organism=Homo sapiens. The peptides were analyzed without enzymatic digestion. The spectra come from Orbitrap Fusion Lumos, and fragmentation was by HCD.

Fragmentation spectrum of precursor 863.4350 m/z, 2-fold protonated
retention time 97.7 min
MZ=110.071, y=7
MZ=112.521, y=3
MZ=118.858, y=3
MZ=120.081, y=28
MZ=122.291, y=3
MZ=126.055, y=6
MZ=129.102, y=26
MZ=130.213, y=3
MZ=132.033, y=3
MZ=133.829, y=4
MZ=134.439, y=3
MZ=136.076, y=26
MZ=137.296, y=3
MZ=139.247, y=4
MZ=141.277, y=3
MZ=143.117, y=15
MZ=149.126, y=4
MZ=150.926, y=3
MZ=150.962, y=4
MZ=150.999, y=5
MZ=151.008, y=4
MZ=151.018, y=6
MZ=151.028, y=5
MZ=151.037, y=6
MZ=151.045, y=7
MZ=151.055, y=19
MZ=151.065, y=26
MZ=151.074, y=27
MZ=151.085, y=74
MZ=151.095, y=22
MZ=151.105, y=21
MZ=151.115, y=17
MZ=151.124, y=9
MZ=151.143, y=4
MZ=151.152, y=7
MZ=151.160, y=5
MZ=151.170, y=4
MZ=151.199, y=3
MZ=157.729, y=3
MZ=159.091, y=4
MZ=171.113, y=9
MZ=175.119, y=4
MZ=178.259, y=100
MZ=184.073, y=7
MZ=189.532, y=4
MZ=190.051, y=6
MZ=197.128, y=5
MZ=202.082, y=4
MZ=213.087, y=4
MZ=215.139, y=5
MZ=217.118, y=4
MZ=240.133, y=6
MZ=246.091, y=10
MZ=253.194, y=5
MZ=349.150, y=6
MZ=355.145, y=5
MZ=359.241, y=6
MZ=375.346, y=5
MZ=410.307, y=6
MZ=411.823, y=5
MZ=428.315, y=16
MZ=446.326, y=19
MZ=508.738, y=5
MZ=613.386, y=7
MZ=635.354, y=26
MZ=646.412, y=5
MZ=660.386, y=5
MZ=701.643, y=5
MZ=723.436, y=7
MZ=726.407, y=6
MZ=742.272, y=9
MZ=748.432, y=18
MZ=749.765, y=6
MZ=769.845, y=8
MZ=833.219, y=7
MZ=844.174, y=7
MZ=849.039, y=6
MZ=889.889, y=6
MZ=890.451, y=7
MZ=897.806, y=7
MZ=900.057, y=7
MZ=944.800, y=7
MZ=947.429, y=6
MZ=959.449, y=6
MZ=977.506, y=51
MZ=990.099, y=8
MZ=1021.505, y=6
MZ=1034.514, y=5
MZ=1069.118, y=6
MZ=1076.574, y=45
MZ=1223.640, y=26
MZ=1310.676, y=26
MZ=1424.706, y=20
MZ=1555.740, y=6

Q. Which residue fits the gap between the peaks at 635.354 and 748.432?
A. Difference 113.078, in line with leucine or isoleucine (L/I) (residue mass 113.084).

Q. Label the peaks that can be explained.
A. 359.241 [y3 +RIA] | 635.354 [y5 +FE] | 748.432 [y6 +I] | 977.506 [y8 +ND] | 1076.574 [y9 +V] | 1223.640 [y10 +F] | 1310.676 [y11 +S] | 1424.706 [y12 +N] | 1555.740 [y13 +M] | 171.113 [b2 +GI] | 143.117 [a2] | 349.150 [internal NSF] | 120.081 [imm. F]

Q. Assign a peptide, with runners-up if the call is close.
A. GIMNSFVNDIFERIA
Certainty: near certain, 99%
Alternatives: nothing close

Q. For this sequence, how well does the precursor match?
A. With a calculated m/z of 863.4351, the error comes to -0.1 ppm.